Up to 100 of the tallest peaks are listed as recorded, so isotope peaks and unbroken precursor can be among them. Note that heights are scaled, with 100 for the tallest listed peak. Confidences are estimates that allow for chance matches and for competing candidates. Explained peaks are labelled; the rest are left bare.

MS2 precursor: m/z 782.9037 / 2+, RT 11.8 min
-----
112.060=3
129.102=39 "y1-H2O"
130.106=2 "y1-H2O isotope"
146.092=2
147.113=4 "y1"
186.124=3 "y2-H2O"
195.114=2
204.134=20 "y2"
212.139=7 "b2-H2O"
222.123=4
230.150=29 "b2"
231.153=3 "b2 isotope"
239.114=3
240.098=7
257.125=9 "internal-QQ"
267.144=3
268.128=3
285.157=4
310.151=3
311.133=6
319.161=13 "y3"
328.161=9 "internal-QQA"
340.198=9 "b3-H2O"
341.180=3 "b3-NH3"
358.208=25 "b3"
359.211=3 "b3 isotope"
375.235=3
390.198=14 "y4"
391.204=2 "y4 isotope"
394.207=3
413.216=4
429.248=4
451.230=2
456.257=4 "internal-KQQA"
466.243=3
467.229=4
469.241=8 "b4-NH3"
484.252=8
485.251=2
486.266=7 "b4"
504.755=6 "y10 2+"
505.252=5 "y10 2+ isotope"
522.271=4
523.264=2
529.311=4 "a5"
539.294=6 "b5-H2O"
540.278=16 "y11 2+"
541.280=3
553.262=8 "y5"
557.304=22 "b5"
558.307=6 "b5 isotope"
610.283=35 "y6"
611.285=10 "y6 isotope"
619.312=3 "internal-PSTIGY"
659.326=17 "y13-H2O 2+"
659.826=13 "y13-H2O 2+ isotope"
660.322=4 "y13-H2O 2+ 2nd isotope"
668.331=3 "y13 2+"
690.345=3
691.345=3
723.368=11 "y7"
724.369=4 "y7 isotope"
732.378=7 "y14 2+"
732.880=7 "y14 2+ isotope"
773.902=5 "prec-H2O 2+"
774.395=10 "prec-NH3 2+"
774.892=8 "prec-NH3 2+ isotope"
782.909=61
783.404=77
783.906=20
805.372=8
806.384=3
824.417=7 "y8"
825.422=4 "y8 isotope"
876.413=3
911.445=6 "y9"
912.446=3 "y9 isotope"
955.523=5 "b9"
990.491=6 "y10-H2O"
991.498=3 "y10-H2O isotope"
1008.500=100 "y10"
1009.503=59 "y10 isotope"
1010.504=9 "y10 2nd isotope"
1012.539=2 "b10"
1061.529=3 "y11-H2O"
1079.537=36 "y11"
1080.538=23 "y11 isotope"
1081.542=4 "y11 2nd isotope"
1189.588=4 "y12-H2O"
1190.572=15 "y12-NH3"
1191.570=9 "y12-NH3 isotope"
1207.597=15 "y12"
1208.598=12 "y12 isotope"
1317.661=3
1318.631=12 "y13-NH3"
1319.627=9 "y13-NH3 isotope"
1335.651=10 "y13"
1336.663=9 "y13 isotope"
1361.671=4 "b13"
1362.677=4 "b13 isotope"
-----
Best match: TKQQAPSTIGYADGK (very strong)
Modifications: none
Chemical formula: C67H109N19O24
Calculated mass: 1563.7893 Da
Mass error: +2.3 ppm
Intensity explained: 75%
Backbone bonds with an ion: 14 of 14
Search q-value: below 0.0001
Protein: Superoxide dismutase (Amuc_1592, B2ULM5)
Position in protein: 2-16
Observed mass: 1563.793 Da
Residues the ladder does not order: none

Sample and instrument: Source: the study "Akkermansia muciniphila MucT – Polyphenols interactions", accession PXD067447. Organism of origin: Akkermansia muciniphila ATCC BAA-835. Sample conditions: strain: MucT (ATCC BAA-835); material: cells; medium: basal medium; treatment: vehicle control; time: 21 h. The digesting enzyme was trypsin. Instrument and fragmentation method: Orbitrap Exploris 480, HCD.